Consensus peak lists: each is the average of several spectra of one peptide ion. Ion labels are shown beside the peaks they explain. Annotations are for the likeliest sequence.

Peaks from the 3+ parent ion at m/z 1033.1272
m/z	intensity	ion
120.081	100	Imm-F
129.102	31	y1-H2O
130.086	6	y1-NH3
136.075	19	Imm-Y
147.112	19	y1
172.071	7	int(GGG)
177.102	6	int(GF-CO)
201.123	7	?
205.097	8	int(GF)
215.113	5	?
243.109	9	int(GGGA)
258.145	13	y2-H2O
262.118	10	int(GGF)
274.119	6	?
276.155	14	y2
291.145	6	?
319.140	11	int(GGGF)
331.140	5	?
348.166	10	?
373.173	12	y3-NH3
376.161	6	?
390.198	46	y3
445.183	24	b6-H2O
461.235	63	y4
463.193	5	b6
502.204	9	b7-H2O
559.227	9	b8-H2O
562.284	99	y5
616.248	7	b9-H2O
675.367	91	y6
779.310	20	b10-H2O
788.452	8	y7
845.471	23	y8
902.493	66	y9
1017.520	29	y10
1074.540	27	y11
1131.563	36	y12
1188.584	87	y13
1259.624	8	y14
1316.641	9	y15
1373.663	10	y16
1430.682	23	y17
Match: GSGGGFGGGYGSGFGGFGGFGGGAGGGDGGILTANEK (99%)
PTMs: none
Chemical formula: C134H189N39O47
Share of listed intensity explained: 96%
Backbone bonds with an ion: 18 of 36
From protein: Keratin, type I cytoskeletal 9 (KRT9, P35527)
Protein's organism: Homo sapiens
Stretches of unproven order: G1-F6, G7-F20

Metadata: The sample was prepared from Homo sapiens. The fragmentation method was HCD.